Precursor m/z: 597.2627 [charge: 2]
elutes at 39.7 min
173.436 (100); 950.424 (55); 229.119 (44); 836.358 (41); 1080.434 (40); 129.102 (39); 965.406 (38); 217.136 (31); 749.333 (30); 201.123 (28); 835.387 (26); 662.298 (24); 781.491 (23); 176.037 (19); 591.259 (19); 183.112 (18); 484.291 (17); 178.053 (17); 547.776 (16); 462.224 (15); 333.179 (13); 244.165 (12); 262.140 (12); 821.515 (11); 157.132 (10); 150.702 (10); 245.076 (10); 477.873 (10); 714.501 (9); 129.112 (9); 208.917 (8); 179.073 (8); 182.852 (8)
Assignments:
129.10 y(1)-H2O
201.12 a(2)
229.12 b(2)
262.14 y(2)
333.18 y(3)
462.22 y(4)
591.26 y(5)
662.30 y(6)
749.33 y(7)
836.36 y(8)
965.41 y(9)
1080.43 y(10)
Best match: LDESSAEEADK
Confidence: 99%
Theoretical neutral mass: 1192.5095 Da
Precursor mass error: +1.1 ppm
Backbone bonds with an ion: 9 of 10
Taxon: Mus musculus
Order taken from the database: D10-K11

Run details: This one is from Mus musculus. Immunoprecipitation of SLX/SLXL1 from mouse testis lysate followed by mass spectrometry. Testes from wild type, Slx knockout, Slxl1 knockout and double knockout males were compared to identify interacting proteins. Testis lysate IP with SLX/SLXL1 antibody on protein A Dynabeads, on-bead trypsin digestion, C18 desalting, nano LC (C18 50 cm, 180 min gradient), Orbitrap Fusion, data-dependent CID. The protease used was trypsin. Fragmentation by HCD.